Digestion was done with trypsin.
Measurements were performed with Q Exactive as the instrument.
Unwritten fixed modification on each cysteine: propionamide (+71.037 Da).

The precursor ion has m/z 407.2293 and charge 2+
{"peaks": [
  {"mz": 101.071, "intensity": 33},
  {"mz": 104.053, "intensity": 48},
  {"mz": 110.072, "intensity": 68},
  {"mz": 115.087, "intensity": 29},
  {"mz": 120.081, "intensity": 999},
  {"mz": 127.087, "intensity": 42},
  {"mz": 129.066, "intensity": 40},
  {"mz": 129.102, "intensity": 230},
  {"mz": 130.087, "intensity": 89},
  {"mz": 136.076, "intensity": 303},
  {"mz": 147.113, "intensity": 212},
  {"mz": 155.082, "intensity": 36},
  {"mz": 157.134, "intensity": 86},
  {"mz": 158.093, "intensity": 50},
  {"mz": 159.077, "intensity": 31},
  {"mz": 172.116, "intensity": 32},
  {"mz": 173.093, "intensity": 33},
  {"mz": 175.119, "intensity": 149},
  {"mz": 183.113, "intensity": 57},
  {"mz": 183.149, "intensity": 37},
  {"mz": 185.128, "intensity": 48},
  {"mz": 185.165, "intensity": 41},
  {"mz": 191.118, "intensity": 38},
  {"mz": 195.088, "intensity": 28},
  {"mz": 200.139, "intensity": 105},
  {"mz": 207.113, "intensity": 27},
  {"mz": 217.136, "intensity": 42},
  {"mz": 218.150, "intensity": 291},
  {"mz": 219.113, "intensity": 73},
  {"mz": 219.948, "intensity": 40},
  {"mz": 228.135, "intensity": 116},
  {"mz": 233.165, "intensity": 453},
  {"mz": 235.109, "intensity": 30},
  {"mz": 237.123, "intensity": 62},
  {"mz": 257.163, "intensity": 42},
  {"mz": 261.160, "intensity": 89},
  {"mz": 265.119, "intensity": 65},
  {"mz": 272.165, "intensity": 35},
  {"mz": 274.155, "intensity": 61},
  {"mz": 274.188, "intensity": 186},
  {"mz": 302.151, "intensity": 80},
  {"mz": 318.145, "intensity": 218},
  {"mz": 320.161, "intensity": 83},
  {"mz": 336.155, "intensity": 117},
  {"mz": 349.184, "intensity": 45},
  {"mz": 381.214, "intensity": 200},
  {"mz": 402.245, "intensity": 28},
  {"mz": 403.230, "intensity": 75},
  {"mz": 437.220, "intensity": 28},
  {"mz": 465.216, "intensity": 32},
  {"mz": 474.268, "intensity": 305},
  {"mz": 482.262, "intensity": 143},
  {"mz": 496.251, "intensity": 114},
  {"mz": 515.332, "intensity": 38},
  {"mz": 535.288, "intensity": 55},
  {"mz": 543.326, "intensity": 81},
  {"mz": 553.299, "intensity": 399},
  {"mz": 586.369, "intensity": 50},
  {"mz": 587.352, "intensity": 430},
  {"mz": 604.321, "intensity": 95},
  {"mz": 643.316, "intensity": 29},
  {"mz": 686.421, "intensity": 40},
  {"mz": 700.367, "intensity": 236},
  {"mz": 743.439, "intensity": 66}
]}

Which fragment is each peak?
120.081	imm. F
129.102	y(1)-H2O
130.087	y(1)-NH3
136.076	imm. Y
147.113	y(1)
155.082	internal AT-H2O
173.093	internal AT
191.118	internal FA-CO
200.139	y(2)-H2O
207.113	internal YA-CO
218.150	y(2)
219.113	internal FA
233.165	a(2)
235.109	internal YA
237.123	internal TY-CO
261.160	b(2)
265.119	internal TY
302.151	internal FAT-H2O
318.145	internal ATY-H2O
320.161	internal FAT
336.155	internal ATY
381.214	y(3)
482.262	y(4)
535.288	y(5)-H2O
553.299	y(5)
700.367	y(6)

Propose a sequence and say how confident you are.
1. LFATYAK, probability 0.99
Probable co-eluting peptide: AGVLAEVR, 2+, precursor 407.74. Ions: b(2) 129.066, y(1) 175.119, b(3) 228.135, y(2) 274.188, y(3) 403.230, y(4) 474.268, y(5) 587.352, y(6) 686.421, y(7) 743.439